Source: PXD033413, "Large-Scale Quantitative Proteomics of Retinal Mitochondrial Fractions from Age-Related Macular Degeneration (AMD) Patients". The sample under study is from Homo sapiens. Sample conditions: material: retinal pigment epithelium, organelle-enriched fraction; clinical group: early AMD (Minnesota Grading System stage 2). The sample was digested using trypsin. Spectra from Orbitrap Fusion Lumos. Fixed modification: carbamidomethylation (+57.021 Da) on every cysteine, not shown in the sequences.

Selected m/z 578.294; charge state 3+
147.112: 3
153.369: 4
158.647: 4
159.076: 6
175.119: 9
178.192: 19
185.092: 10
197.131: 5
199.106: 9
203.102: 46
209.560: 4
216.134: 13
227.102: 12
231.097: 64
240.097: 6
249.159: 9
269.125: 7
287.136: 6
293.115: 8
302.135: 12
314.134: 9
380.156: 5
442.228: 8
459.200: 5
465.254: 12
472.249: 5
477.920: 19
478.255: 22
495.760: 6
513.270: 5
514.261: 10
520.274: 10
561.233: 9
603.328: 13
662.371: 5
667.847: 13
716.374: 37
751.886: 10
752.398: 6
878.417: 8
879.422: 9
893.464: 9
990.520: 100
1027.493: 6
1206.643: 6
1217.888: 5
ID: TEAPESKPGSSSSLSLR
Reliability: confident, 99%
Bond coverage: 7 of 16
Protein: Battenin (CLN3, Q13286)
Residues: 256-272
Species: Homo sapiens
Residues whose order the peaks leave open: T1-E2, S6-K7, G9-L16
Identified fragments:
175.119 → y1
893.464 → y9
990.520 → y10
495.760 → y10²⁺
603.328 → y12²⁺
667.847 → y13²⁺
716.374 → y14²⁺
477.920 → y14³⁺
751.886 → y15²⁺
231.097 → b2
302.135 → b3
879.422 → b9-H2O
203.102 → a2
199.106 → int PE-CO
216.134 → int SK
227.102 → int PE
314.134 → int PES
442.228 → int PESK
478.255 → y14³⁺ iso1